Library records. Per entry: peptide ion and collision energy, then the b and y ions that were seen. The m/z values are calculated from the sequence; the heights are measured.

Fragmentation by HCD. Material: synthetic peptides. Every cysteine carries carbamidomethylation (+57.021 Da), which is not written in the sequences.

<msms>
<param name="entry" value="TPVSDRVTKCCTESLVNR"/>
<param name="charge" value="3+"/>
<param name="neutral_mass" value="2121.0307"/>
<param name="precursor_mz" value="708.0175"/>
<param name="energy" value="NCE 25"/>
<mzs>175.119 199.108 289.162 298.176 388.230 492.777 569.753 572.793 588.346 717.389 811.909 818.437 856.452 912.938 917.445 962.472 978.467 984.547</mzs>
<intensities>346 307 231 231 231 231 346 346 500 384 346 461 231 960 500 999 384 231</intensities>
<ann>"y1" "b2" "y2" "b3" "y3" "b9 2+" "y9 2+" "b10 2+" "y5" "y6" "y13 2+" "y7" "b8" "y15 2+" "b16 2+" "y16 2+" "y8" "b9"</ann>
</msms>

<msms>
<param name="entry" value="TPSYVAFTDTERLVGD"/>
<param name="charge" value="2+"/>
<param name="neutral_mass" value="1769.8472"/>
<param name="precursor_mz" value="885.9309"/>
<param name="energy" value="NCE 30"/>
<mzs>199.108 286.140 449.203 548.271 619.309 684.825 741.367 789.410 790.901 835.407 867.425 904.437 1005.485 1152.553 1223.590 1322.659 1485.722 1572.754</mzs>
<intensities>240 150 250 230 110 70 80 160 60 60 50 170 370 509 999 370 110 140</intensities>
<ann>"b2" "b3" "b4" "b5" "b6" "b12 2+" "b13 2+" "y7" "b14 2+" "y15 2+" "b8" "y8" "y9" "y10" "y11" "y12" "y13" "y14"</ann>
</msms>

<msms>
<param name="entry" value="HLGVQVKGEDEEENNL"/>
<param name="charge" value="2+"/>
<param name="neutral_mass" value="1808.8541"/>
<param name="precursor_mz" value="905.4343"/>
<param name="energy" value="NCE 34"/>
<mzs>132.102 246.145 251.150 308.172 360.188 407.240 474.767 532.280 535.299 596.801 634.367 661.323 725.844 762.462 782.866 819.484 839.887 948.526 1063.553 1176.501 1192.596 1321.638 1450.681 1559.718 1564.724</mzs>
<intensities>10 80 999 180 30 290 40 70 350 30 470 100 110 130 70 20 30 70 100 40 70 70 50 40 30</intensities>
<ann>"y1" "y2" "b2" "b3" "y3" "b4" "b9 2+" "b10 2+" "b5" "b11 2+" "b6" "b12 2+" "b13 2+" "b7" "b14 2+" "b8" "b15 2+" "b9" "b10" "y10" "b11" "b12" "b13" "y14" "b14"</ann>
</msms>

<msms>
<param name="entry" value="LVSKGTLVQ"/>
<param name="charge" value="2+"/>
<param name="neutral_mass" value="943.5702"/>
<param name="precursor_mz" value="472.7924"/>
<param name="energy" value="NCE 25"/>
<mzs>147.076 213.160 246.145 300.192 586.356 645.393 699.440 732.425 798.508 831.493</mzs>
<intensities>999 260 160 20 410 20 340 959 659 130</intensities>
<ann>"y1" "b2" "y2" "b3" "b6" "y6" "b7" "y7" "b8" "y8"</ann>
</msms>

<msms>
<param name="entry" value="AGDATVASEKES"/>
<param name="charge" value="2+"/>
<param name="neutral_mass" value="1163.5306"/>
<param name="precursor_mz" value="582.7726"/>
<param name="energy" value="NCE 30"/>
<mzs>106.050 129.066 244.093 315.130 363.187 492.230 515.246 530.251 579.262 650.299 749.368 850.415 921.452 930.453 1036.479 1059.495 1093.501</mzs>
<intensities>90 180 829 310 330 180 60 220 440 999 639 619 130 110 80 50 60</intensities>
<ann>"y1" "b2" "b3" "b4" "y3" "y4" "b6" "b11 2+" "y5" "y6" "y7" "y8" "y9" "b10" "y10" "b11" "y11"</ann>
</msms>

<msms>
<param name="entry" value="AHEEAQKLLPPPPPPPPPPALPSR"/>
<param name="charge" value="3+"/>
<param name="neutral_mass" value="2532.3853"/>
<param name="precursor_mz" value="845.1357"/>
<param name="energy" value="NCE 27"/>
<mzs>175.119 209.103 338.146 369.219 417.745 466.272 467.188 514.798 538.226 559.304 563.324 607.830 611.851 656.356 660.377 666.284 704.883 708.904 737.430 753.409 757.430 794.379 801.936 834.483 907.463 931.536 934.561 1020.547 1028.589 1098.631 1117.600 1125.641 1163.152 1214.653 1222.694 1311.706 1319.747 1408.758 1416.800 1513.853</mzs>
<intensities>30 220 110 30 50 210 70 330 70 60 649 230 599 529 999 140 380 380 30 130 849 70 20 80 140 270 20 779 400 20 150 500 60 120 340 110 140 50 50 50</intensities>
<ann>"y1" "b2" "b3" "y7 2+" "y8 2+" "y9 2+" "b4" "y10 2+" "b5" "b10 2+" "y11 2+" "b11 2+" "y12 2+" "b12 2+" "y13 2+" "b6" "b13 2+" "y14 2+" "y7" "b14 2+" "y15 2+" "b7" "b15 2+" "y8" "b8" "y9" "y18 2+" "b9" "y10" "y21 2+" "b10" "y11" "y22 2+" "b11" "y12" "b12" "y13" "b13" "y14" "y15"</ann>
</msms>

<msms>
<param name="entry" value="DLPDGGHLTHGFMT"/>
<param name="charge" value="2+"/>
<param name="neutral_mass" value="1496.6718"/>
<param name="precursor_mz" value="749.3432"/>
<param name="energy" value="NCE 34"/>
<mzs>120.066 229.118 251.106 326.171 398.174 455.196 472.226 500.737 522.249 529.248 550.760 586.761 592.255 624.294 635.288 689.814 691.830 692.300 693.302 805.384 806.387 906.432 943.445 1000.467 1043.490 1057.488 1100.512 1172.515 1247.580 1269.568</mzs>
<intensities>170 450 599 40 30 30 30 20 40 180 280 100 390 150 999 40 30 90 270 60 160 50 80 50 30 210 40 160 20 200</intensities>
<ann>"y1" "b2" "y2" "b3" "y3" "y4" "y8 2+" "y9 2+" "b10 2+" "y10 2+" "b11 2+" "y11 2+" "y5" "b12 2+" "y12 2+" "b13 2+" "y13 2+" "b7" "y6" "b8" "y7" "b9" "y8" "y9" "b10" "y10" "b11" "y11" "b12" "y12"</ann>
</msms>

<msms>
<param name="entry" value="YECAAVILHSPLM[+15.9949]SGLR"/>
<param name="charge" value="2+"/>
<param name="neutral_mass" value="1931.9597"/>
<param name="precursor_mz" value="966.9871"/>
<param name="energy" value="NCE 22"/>
<mzs>175.119 432.257 453.144 524.181 595.218 669.882 694.286 705.400 740.919 789.429 807.371 820.934 876.461 885.456 920.455 1013.520 1057.514 1126.604 1144.546 1239.688</mzs>
<intensities>110 80 70 90 270 130 539 100 50 549 519 330 969 120 470 999 579 739 360 500</intensities>
<ann>"y1" "y4" "b3" "b4" "b5" "y12 2+" "b6" "y13 2+" "y14 2+" "y7" "b7" "y15 2+" "y8" "y16 2+" "b8" "y9" "b9" "y10" "b10" "y11"</ann>
</msms>

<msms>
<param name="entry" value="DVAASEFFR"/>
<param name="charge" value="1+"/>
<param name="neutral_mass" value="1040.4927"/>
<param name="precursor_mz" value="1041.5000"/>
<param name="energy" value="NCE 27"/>
<mzs>175.119 215.103 286.140 322.187 357.177 444.209 469.256 573.251 598.298 685.330 720.320 756.367 827.405 867.388 926.473</mzs>
<intensities>230 10 70 30 80 30 230 70 20 30 90 30 40 40 999</intensities>
<ann>"y1" "b2" "b3" "y2" "b4" "b5" "y3" "b6" "y4" "y5" "b7" "y6" "y7" "b8" "y8"</ann>
</msms>

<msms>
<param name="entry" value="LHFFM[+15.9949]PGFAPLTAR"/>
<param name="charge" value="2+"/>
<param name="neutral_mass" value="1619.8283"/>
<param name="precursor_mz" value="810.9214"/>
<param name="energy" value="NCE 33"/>
<mzs>175.119 246.156 251.150 347.204 398.219 465.264 538.781 545.287 557.341 628.378 692.323 754.379 775.446 832.468 929.520 1076.556 1223.624 1370.693</mzs>
<intensities>190 30 919 20 529 20 20 100 120 70 140 100 40 60 999 120 170 180</intensities>
<ann>"y1" "y2" "b2" "y3" "b3" "y9 2+" "y10 2+" "b4" "y5" "y6" "b5" "y13 2+" "y7" "y8" "y9" "y10" "y11" "y12"</ann>
</msms>